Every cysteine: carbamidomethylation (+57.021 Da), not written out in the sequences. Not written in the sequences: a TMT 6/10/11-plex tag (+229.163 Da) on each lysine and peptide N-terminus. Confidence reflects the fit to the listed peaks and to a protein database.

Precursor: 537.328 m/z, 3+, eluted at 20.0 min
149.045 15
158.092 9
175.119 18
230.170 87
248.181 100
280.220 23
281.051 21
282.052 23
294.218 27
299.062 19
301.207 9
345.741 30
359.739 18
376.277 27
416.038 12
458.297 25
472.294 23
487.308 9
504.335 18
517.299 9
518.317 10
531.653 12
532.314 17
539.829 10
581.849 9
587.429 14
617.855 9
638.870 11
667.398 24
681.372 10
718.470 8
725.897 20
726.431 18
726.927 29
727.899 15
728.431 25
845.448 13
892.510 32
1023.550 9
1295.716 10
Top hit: KMPQYQK - 0.99
Modifications: only the fixed ones | Monoisotopic mass: 1608.9630 Da | Matched intensity: 38% | Bonds covered: 5 of 6 | Neutral mass: 1608.962 Da | Stretches of unproven order: P3-Q4
Interpreted peaks: {"230.170": "intact tag", "294.218": "b(1)++", "359.739": "b(2)++", "376.277": "y(1)", "472.294": "b(4)++", "487.308": "y(2)-NH3", "504.335": "y(2)", "531.653": "prec-NH3+++", "587.429": "b(1)", "617.855": "b(6)++", "667.398": "y(3)", "718.470": "b(2)", "892.510": "y(5)", "1023.550": "y(6)"}

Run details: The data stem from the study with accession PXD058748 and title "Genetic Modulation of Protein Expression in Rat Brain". Sample source (organism): Rattus norvegicus. Sample conditions: material: whole brain. The digestion used trypsin. How were the spectra acquired? On Orbitrap Fusion, using HCD.